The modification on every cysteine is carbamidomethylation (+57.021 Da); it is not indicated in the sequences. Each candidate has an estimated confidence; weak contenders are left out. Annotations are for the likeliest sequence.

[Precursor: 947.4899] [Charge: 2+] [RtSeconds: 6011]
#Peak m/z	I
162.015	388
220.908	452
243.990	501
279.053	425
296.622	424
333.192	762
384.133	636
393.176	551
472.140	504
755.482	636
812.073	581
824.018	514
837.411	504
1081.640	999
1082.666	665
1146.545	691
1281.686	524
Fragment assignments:
- 333.192: y2 +WK
- 755.482: y6
- 1081.640: y9 +PTQ
- 393.176: b3 +TYQ
Assignment: TYQMTSTPTQPIVIWK 90%
Monoisotopic mass: 1892.9706 Da
Bonds covered: 4 of 15
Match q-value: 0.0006
Taxon: Homo sapiens

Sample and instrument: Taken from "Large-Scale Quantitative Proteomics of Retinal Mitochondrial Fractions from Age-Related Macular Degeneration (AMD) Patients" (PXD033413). Sample origin: Homo sapiens. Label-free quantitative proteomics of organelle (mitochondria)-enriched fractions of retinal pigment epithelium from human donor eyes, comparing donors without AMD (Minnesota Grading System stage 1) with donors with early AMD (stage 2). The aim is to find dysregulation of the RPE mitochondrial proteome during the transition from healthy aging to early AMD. Experimental condition: material: retinal pigment epithelium, organelle-enriched fraction; clinical group: no AMD (Minnesota Grading System stage 1). Protease for the digest: trypsin. Analysis was carried out on Orbitrap Fusion Lumos.